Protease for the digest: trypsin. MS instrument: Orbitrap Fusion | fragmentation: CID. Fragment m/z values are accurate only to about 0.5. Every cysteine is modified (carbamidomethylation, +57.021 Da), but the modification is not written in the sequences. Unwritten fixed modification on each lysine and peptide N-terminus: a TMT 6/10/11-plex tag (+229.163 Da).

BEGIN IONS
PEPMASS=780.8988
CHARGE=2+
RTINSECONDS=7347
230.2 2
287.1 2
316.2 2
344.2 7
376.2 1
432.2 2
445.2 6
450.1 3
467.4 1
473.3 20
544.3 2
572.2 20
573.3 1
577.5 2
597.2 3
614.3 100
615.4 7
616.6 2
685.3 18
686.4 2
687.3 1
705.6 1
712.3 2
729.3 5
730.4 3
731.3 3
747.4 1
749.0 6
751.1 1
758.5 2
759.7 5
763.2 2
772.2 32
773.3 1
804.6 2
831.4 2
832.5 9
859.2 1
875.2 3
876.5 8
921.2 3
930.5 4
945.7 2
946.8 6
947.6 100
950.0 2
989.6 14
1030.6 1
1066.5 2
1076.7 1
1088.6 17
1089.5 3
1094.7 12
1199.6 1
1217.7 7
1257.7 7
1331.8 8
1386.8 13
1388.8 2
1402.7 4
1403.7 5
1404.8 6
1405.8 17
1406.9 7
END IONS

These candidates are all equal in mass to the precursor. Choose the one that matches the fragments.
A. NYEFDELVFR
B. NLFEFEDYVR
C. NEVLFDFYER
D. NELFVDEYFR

The answer is C, NEVLFDFYER. Matches among the b and y ions: 3 for A, 3 for B, 17 for C and 11 for D.

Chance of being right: 99%
Fragment annotation: 614.3 = y4 | 947.6 = b6 | 772.2 = prec-H2O++ | 572.2 = b3 | 473.3 = b2 | 685.3 = b4 | 1088.6 = y8 | 989.6 = y7 | 1386.8 = b9 | 1094.7 = b7 | 832.5 = b5 | 876.5 = y6 | 1257.7 = b8 | 1217.7 = y9 | 615.4 = y4 iso1 | 344.2 = b1 | 445.2 = a2 | 729.3 = y5 | 930.5 = b6-NH3 | 597.2 = y4-NH3 | 730.4 = y5 iso1 | 1089.5 = y8 iso1 | 544.3 = a3 | 712.3 = y5-NH3 | 686.4 = b4 iso1 | 573.3 = b3 iso1